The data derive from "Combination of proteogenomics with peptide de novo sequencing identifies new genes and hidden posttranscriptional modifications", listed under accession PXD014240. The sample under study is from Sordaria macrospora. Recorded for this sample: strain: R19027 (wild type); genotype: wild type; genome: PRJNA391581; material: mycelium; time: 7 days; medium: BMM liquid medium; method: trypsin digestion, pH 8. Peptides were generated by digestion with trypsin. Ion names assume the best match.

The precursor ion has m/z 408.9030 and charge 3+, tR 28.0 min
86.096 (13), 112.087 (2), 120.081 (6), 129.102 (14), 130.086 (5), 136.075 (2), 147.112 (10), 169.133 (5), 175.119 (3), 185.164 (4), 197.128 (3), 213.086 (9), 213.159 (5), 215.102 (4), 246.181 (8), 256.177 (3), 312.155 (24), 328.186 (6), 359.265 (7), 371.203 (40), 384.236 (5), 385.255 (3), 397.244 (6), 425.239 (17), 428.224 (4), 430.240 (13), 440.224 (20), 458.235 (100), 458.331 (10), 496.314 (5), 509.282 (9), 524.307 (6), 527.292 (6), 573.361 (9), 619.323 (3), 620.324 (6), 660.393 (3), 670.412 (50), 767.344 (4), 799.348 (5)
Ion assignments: 458.235 (b4), 670.412 (y6), 371.203 (b3), 312.155 (internal-PDV), 440.224 (b4-H2O), 425.239 (internal-PDVL), 129.102 (y1-H2O), 86.096 (immonium L/I), 430.240 (a4), 147.112 (y1), 458.331 (y4), 573.361 (y5), 213.086 (internal-PD), 246.181 (y2), 359.265 (y3), 328.186 (internal-DVL), 524.307 (internal-PDVLV), 120.081 (b2-NH3++), 384.236 (y7++), 213.159 (internal-VL), 130.086 (y1-NH3), 185.164 (internal-VL-CO), 215.102 (internal-VD), 256.177 (b2), 112.087 (immonium R-NH3)
Candidate sequences:
#1 RVDSPPDVLVK: confident
Formula: C54H93N15O17
Monoisotopic mass: 1223.6874 Da
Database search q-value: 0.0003
Source protein: Uncharacterized protein (SMACR_00628, A0A8S8ZR78)
Location: 138-148
Specificity: one end was not made by the enzyme
Residues the ladder does not order: R1-V2